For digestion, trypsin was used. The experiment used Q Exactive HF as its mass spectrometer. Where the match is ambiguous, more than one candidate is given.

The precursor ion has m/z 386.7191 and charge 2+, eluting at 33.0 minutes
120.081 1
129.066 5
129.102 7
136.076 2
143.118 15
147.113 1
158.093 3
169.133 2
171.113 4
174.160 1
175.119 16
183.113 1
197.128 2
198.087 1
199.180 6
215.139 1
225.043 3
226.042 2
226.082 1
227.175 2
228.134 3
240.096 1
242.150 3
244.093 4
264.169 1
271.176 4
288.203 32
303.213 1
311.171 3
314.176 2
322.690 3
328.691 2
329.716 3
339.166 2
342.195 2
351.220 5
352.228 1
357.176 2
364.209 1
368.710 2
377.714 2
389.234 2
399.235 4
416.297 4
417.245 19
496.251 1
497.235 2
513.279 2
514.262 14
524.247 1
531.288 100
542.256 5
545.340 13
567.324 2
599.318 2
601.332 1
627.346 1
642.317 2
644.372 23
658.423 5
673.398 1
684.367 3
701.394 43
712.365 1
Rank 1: AGLNEIR
Match confidence: 0.99
Not ruled out: none in contention
Modifications: none
Molecular formula: C32H57N11O11
Monoisotopic mass: 771.4239 Da
Intensity explained: 76%
Backbone bonds with an ion: 6 of 6
Stretches of unproven order: none
Fragment assignments: {"129.07": "b2+", "143.12": "int. GL-CO", "158.09": "y1-NH3+", "171.11": "int. GL", "175.12": "y1+", "226.08": "int. NE-H2O", "228.13": "int. LN", "242.15": "b3+", "244.09": "int. NE", "271.18": "y2-NH3+", "288.20": "y2+", "314.18": "y5-NH3++", "322.69": "y5++", "339.17": "b4-NH3+", "342.20": "y6-H2O++", "357.18": "int. LNE", "377.71": "parent-H2O++", "399.24": "y3-H2O+", "417.25": "y3+", "513.28": "y4-H2O+", "514.26": "y4-NH3+", "531.29": "y4+", "627.35": "y5-NH3+", "644.37": "y5+", "684.37": "y6-NH3+", "701.39": "y6+"}